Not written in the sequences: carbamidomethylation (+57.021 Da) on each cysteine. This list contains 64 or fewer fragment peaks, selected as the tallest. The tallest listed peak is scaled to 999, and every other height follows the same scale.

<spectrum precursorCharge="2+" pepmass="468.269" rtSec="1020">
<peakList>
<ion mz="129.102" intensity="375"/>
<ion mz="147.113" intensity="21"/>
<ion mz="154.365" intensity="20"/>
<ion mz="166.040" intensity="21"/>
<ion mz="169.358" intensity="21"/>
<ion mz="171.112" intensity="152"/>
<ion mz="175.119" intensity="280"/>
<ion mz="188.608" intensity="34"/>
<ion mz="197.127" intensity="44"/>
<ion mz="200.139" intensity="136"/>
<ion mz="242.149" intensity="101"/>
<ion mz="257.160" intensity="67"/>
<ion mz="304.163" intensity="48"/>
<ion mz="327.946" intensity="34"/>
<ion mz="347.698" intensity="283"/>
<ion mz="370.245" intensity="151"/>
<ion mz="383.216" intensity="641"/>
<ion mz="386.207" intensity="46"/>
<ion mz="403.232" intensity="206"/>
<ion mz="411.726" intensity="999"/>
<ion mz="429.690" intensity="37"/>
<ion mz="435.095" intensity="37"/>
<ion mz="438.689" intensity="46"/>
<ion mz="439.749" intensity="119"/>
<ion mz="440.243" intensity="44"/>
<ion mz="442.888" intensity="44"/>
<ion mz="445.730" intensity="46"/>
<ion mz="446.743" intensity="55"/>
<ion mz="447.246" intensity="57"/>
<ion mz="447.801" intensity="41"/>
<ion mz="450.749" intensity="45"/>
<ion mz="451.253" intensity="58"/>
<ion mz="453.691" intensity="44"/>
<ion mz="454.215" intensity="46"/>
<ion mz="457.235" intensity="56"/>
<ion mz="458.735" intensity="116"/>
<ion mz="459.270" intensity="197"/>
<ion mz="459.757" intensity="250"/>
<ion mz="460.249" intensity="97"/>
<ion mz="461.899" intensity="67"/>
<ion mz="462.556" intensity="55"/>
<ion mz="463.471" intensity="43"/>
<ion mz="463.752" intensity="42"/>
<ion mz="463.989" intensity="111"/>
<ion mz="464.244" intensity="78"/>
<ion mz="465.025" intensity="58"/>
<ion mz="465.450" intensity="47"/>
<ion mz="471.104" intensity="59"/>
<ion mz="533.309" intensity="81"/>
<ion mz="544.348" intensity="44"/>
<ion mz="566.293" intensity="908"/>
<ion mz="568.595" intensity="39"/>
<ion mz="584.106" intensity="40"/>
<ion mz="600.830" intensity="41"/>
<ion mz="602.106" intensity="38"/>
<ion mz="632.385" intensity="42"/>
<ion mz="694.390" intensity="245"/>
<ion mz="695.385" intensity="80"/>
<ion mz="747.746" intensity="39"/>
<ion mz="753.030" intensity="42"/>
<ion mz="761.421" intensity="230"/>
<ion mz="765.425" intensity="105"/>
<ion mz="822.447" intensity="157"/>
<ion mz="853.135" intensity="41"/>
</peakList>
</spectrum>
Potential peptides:
* LGAKYVER - 99%
Mods: none
Monoisotopic mass: 934.5236 Da
Matched intensity: 65%
Precursor neutral mass: 934.523 Da
Explained peaks: 171.112: b2+, 175.119: y1+, 200.139: int AK, 242.149: b3+, 257.160: int GAK, 304.163: y2+, 347.698: y5++, 370.245: b4+, 383.216: y6++, 386.207: y3-NH3+, 403.232: y3+, 411.726: y7++, 459.757: precursor-NH3++, 533.309: b5+, 566.293: y4+, 694.390: y5+, 761.421: b7+, 765.425: y6+, 822.447: y7+

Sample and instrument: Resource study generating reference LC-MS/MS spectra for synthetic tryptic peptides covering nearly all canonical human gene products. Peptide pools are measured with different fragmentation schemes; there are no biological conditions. The spectra were recorded with HCD fragmentation. The sample consists of synthetic peptides.